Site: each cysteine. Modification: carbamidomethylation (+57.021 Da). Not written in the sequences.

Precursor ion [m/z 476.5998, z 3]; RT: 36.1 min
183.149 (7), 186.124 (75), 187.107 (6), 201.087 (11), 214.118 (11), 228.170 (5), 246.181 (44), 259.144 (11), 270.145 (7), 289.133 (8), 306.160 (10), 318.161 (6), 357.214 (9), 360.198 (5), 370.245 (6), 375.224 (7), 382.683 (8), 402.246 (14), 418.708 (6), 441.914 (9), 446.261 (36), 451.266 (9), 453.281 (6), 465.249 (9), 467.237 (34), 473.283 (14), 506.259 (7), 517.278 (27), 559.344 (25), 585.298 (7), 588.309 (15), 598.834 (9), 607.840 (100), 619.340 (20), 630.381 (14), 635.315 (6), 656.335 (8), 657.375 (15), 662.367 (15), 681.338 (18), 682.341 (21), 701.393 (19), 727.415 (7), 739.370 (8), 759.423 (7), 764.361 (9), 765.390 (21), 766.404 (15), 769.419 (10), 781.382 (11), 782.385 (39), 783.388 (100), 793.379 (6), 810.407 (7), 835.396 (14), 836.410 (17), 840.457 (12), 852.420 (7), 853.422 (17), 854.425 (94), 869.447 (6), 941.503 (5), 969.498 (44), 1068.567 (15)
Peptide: NVGRLEEALAEVK [0.99]
Elemental formula: C61H106N18O21
Monoisotopic mass: 1426.7780 Da
Bond coverage: 8 of 12
From protein: 3-dehydrosphinganine reductase (CTHT_0022810, G0S4H2)
Location: 47-59
Protein's organism: Chaetomium thermophilum
Measured neutral mass: 1426.778 Da
Order not shown by the fragments: G3-E6, V12-K13
Peak annotations: 186.124: a(2), 214.118: b(2), 228.170: y(2)-H2O, 246.181: y(2), 357.214: y(3)-H2O, 375.224: y(3), 446.261: y(4), 559.344: y(5), 598.834: y(11)-H2O 2+, 607.840: y(11) 2+, 630.381: y(6), 657.375: y(12) 2+, 759.423: y(7), 781.382: b(7)-NH3, 852.420: b(8)-NH3, 869.447: b(8)
Likely co-fragmented peptide: KAAVM[Oxidation]PLLDLGQR, charge 3, m/z 476.61; its peaks: 360.198: y(3), 370.245: b(4), 473.283: y(4), 517.278: b(5), 588.309: y(5), 701.393: y(6), 727.415: b(7)

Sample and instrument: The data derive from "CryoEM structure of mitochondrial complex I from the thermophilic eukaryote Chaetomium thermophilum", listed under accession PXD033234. In terms of species, the sample is from Thermochaetoides thermophila. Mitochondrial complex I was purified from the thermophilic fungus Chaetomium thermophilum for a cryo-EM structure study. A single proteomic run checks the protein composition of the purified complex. Experimental condition: material: purified mitochondrial complex I. The digest was prepared with trypsin. Setup: Orbitrap Fusion Lumos, HCD.